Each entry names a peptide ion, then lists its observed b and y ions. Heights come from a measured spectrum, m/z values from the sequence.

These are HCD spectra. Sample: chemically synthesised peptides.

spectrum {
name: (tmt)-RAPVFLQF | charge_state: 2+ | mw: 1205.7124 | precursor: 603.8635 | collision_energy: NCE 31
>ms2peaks
1) 166.086   11 [y1]
2) 294.145   10 [y2]
3) 327.218   7 [b4^2+]
4) 386.271   5 [b1]
5) 400.753   26 [b5^2+]
6) 457.295   45 [b6^2+]
7) 521.324   100 [b7^2+]
8) 653.430   9 [b4]
9) 800.498   26 [b5]
10) 913.582   37 [b6]
11) 1041.641   6 [b7]
}

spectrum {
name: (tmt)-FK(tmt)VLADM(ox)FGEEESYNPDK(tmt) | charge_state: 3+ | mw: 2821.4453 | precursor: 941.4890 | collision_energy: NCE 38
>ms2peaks
1) 294.681   7 [y3^2+]
2) 367.752   5 [b2^2+]
3) 376.276   93 [y1]
4) 377.239   4 [b1]
5) 417.286   16 [b3^2+]
6) 433.234   1 [y5^2+]
7) 473.828   21 [b4^2+]
8) 491.303   12 [y2]
9) 509.347   13 [b5^2+]
10) 566.860   100 [b6^2+]
11) 588.355   87 [y3]
12) 640.378   13 [b7^2+]
13) 702.398   24 [y4]
14) 713.912   3 [b8^2+]
15) 734.497   10 [b2]
16) 742.423   7 [b9^2+]
17) 806.944   8 [b10^2+]
18) 833.565   8 [b3]
19) 865.462   10 [y5]
20) 871.465   7 [b11^2+]
21) 935.987   2 [b12^2+]
22) 946.649   7 [b4]
23) 952.494   13 [y6]
24) 1017.686   5 [b5]
25) 1081.536   5 [y7]
26) 1132.713   10 [b6]
27) 1210.579   2 [y8]
}

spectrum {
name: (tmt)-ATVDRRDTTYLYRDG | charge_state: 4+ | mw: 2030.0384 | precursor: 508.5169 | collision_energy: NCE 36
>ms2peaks
1) 191.066   5 [y2]
2) 301.207   7 [b1]
3) 310.189   11 [b6^3+]
4) 312.161   4 [y5^2+]
5) 347.167   8 [y3]
6) 348.531   100 [b7^3+]
7) 382.214   5 [b8^3+]
8) 402.255   16 [b2]
9) 415.896   5 [b9^3+]
10) 470.251   10 [b10^3+]
11) 472.572   83 [y11^3+]
12) 501.323   3 [b3]
13) 507.946   78 [b11^3+]
14) 510.231   73 [y4]
15) 562.300   8 [b12^3+]
16) 614.334   5 [b13^3+]
17) 616.350   59 [b4]
18) 623.315   59 [y5]
19) 704.873   6 [b10^2+]
20) 761.415   3 [b11^2+]
21) 786.378   25 [y6]
22) 887.426   6 [y7]
23) 988.473   24 [y8]
24) 1103.500   3 [y9]
}

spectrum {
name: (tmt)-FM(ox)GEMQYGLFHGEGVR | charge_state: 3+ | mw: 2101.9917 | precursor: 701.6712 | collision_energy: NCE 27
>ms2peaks
1) 175.119   25 [y1]
2) 327.670   67 [y6^2+]
3) 331.209   25 [y3]
4) 401.204   50 [y7^2+]
5) 457.746   17 [y8^2+]
6) 486.257   42 [y9^2+]
7) 517.273   83 [y5]
8) 567.788   33 [y10^2+]
9) 631.817   8 [y11^2+]
10) 654.332   100 [y6]
11) 697.338   17 [y12^2+]
12) 710.338   67 [b4]
13) 793.870   17 [b11^2+]
14) 801.400   83 [y7]
15) 841.379   33 [b5]
16) 914.484   17 [y8]
17) 969.437   50 [b6]
18) 971.506   58 [y9]
19) 1134.569   25 [y10]
20) 1189.522   25 [b8]
21) 1302.606   8 [b9]
}

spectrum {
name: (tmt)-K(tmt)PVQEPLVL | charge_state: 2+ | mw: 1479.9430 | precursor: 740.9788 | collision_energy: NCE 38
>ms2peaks
1) 231.170   7 [y2]
2) 441.307   5 [y4]
3) 456.308   23 [b4^2+]
4) 520.829   71 [b5^2+]
5) 569.355   100 [b6^2+]
6) 587.428   27 [b1]
7) 625.897   76 [b7^2+]
8) 675.431   14 [b8^2+]
9) 783.549   4 [b3]
10) 894.529   1 [y8]
11) 911.608   9 [b4]
12) 1040.651   14 [b5]
13) 1250.787   2 [b7]
}